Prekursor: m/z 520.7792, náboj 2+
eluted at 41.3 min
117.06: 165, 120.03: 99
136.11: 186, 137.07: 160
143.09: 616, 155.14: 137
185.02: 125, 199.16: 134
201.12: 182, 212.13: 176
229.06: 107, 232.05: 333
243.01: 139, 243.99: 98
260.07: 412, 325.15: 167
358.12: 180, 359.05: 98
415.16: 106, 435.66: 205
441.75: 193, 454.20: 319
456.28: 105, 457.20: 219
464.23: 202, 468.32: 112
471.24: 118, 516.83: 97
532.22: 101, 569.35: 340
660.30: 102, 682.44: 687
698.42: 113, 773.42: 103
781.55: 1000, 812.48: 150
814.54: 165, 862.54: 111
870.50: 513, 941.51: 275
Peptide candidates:
#1 VC(+57.02)VIDEIGK(+8.01): confident, 99%
Molecular formula: C38[13C]6H77N9[15N]2O15S; Organism: Homo sapiens
Interpreted peaks:
117.06: 165 "?", 120.03: 99 "?"
136.11: 186 "?", 137.07: 160 "?"
143.09: 616 "?", 155.14: 137 "y1"
185.02: 125 "?", 199.16: 134 "?"
201.12: 182 "?", 212.13: 176 "y2"
229.06: 107 "?", 232.05: 333 "a2"
243.01: 139 "?", 243.99: 98 "?"
260.07: 412 "b2", 325.15: 167 "y3"
358.12: 180 "?", 359.05: 98 "?"
415.16: 106 "?", 435.66: 205 "?"
441.75: 193 "?", 454.20: 319 "y4"
456.28: 105 "?", 457.20: 219 "?"
464.23: 202 "?", 468.32: 112 "?"
471.24: 118 "y8(2+)", 516.83: 97 "?"
532.22: 101 "?", 569.35: 340 "y5"
660.30: 102 "?", 682.44: 687 "y6"
698.42: 113 "b6-H2O", 773.42: 103 "?"
781.55: 1000 "y7", 812.48: 150 "?"
814.54: 165 "?", 862.54: 111 "?"
870.50: 513 "?", 941.51: 275 "y8"

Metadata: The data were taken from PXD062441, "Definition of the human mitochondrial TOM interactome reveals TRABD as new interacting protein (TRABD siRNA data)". The sample under study is from Homo sapiens. Sample details: strain: HEK293 Flp-In T-REx; material: whole cell lysate; medium: SILAC DMEM high glucose with 10% dialyzed FBS; time: 72 h after siRNA transfection; silac mix: TRABD siRNA versus non-targeting siRNA. Proteins were cut into peptides with trypsin. Instrument = Orbitrap Ascend; fragmentation = HCD. Fragment m/z values are accurate only to about 0.5.